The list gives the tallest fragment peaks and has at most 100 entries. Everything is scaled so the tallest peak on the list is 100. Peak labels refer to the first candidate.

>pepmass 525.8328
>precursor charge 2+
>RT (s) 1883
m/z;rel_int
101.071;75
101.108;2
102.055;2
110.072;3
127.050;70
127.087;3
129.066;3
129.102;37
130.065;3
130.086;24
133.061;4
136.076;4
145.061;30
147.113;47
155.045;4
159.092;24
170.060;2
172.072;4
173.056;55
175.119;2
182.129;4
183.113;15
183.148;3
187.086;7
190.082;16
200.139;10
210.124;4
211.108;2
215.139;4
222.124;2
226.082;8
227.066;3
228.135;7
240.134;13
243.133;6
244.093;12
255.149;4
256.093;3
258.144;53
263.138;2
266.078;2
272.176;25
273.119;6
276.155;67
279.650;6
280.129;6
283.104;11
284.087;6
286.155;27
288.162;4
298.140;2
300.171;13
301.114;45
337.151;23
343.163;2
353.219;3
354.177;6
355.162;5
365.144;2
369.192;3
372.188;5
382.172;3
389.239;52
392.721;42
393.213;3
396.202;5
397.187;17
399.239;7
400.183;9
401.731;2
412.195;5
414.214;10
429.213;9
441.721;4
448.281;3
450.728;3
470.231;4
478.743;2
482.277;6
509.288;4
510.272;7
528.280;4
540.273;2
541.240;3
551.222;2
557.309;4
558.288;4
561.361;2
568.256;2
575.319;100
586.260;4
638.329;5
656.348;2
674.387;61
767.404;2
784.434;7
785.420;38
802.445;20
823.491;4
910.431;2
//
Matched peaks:
y_1: 147.113
y_4: 448.281
y_5: 561.361
y_7: 823.491
y_1-H2O: 129.102
y_1-NH3: 130.086
y_5-H2O²⁺: 272.176
a_1: 101.108
Imm-Y: 136.076
Peptide call: KVYVISTLK - 0.90
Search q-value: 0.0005 | Source protein: Putative helicase Ski2 (tst, Q9BI21) | Protein positions: 426-434 | Measured neutral mass: 1049.651 Da | Stretches of unproven order: K1-V2, Y3-V4, S6-L8

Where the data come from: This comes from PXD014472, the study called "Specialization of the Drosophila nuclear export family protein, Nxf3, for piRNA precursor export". organism=Drosophila melanogaster. Experimental condition: strain: w1118; material: ovary; genotype: wild type (control); time: 3-5 days old; treatment: Nxf3 immunoprecipitation; extract: anti-Nxf3 immunoprecipitate, on-bead trypsin digest. The proteins were cleaved with trypsin. Instrument: Q Exactive HF (fragmentation by HCD).